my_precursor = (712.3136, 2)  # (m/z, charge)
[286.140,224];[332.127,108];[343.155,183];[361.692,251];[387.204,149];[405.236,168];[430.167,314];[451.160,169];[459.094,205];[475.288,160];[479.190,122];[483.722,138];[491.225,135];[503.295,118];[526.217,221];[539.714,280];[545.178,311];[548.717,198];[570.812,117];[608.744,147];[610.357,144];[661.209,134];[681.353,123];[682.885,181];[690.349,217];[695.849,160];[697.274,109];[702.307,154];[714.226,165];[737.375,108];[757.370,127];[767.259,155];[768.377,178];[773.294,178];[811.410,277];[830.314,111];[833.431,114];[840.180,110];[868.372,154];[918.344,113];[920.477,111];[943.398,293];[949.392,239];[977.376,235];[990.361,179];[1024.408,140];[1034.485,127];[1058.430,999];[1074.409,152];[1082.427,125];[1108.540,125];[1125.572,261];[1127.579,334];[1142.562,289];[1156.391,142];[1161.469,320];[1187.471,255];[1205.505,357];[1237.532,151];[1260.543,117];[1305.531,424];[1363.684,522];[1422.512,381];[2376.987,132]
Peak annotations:
  286.14 b3
  943.40 b9
  1058.43 b10
  1187.47 b11-H2O
  1205.51 b11
Leading candidate: DLGLDGQEDDFTV [50%]
Neutral mass: 1422.613 Da

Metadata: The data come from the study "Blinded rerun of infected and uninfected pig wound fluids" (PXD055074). Sample source (organism): Sus scrofa domesticus. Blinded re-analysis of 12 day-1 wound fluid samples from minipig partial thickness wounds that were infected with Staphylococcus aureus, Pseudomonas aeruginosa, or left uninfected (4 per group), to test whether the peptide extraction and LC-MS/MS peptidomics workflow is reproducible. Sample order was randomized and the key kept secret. Conditions of this sample: material: wound fluid from dressing; time: 24 hours post infection (day 1); extract: endogenous peptides (30 kDa filtrate). Proteins were cut into peptides with trypsin. The instrument in this experiment was timsTOF HT.